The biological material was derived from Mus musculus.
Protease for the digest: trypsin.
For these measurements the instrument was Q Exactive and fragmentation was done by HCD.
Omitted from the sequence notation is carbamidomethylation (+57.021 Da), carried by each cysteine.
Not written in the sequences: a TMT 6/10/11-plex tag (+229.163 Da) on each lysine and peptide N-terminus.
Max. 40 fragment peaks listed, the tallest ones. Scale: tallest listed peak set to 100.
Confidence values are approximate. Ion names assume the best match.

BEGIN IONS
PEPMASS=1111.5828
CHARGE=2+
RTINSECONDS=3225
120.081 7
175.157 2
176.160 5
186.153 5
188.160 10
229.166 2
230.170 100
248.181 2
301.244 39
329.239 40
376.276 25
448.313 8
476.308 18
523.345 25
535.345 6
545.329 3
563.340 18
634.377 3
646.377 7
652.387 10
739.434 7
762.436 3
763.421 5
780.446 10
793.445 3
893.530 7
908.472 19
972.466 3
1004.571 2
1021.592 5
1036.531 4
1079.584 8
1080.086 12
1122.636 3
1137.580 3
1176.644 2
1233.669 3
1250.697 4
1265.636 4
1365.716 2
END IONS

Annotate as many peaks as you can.
y1 at 376.276 | y2 at 523.345 | y3 at 652.387 | y4 at 780.446 | y5 at 893.530 | y6 at 1021.592 | y7 at 1122.636 | y8 at 1250.697 | y9 at 1365.716 | b1 at 329.239 | b2 at 476.308 | b3 at 563.340 | b6 at 972.466 | y3-H2O at 634.377 | y4-H2O at 762.436 | y4-NH3 at 763.421 | y6-NH3 at 1004.571 | y8-NH3 at 1233.669 | b3-H2O at 545.329 | b4-CH4SO at 646.377 | b5-CH4SO at 793.445 | b6-CH4SO at 908.472 | b7-CH4SO at 1036.531 | b8-CH4SO at 1137.580 | b9-CH4SO at 1265.636 | a1 at 301.244 | a2 at 448.313 | a3 at 535.345 | parent-CH4SO^2 at 1079.584 | immonium F at 120.081 | intact tag at 230.170 | parent-CH4SO^2+i at 1080.086

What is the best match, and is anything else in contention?
VFSM[Oxidation]FDQTQIQEFK [high]

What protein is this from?
Myosin regulatory light chain 11 (Myl11, P97457), residues 18 to 31.

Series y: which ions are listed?
y1, y2, y3, y4, y5, y6, y7, y8 and y9.

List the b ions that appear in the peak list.
b1, b2, b3 and b6.

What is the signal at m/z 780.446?
The peak at m/z 780.446 is assigned to y4, which represents the last 4 residues (QEFK), charge 1+.